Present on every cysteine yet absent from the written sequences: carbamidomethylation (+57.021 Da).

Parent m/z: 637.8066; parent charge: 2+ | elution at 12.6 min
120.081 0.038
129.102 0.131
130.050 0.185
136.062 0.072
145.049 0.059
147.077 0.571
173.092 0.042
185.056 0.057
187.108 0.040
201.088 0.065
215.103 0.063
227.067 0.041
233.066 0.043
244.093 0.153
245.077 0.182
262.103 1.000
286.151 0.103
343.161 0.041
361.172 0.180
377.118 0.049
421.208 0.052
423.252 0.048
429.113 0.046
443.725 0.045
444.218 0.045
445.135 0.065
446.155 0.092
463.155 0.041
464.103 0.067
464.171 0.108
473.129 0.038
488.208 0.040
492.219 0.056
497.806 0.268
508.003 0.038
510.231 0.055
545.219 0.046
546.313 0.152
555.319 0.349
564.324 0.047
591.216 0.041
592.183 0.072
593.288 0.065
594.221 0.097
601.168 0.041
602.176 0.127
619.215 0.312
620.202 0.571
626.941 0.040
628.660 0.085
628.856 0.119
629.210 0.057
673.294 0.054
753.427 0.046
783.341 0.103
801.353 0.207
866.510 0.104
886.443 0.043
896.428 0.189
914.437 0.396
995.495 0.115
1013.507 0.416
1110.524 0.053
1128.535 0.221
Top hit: EAATHYGAIVDQ (99%)
PTMs: none; Chemical formula: C55H83N15O20; Theoretical neutral mass: 1273.5939 Da; Error: +3.7 ppm; Cleavages seen: 7 of 11; Residues the ladder does not order: E1-A2, A3-H5, G7-A8
Fragment matches: y(1)-NH3 = 130.05; y(1) = 147.08; a(2) = 173.09; int(VD-CO) = 187.11; b(2) = 201.09; int(VD) = 215.10; y(2)-H2O = 244.09; y(2)-NH3 = 245.08; y(2) = 262.10; y(3)-H2O = 343.16; y(3) = 361.17; b(5)-H2O = 492.22; b(5) = 510.23; b(6) = 673.29; b(8)-H2O = 783.34; b(8) = 801.35; a(9) = 886.44; b(9)-H2O = 896.43; b(9) = 914.44; b(10)-H2O = 995.50; b(10) = 1013.51; b(11)-H2O = 1110.52; b(11) = 1128.54

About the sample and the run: Organism(s): Homo sapiens. Recorded for this sample: strain: A375; material: melanoma cells; extract: MHC class I immunopeptides (mild acid elution); method: Orbitrap Astral, data dependent acquisition. Which protease was used? None; the peptides were measured undigested. The fragments were produced by HCD.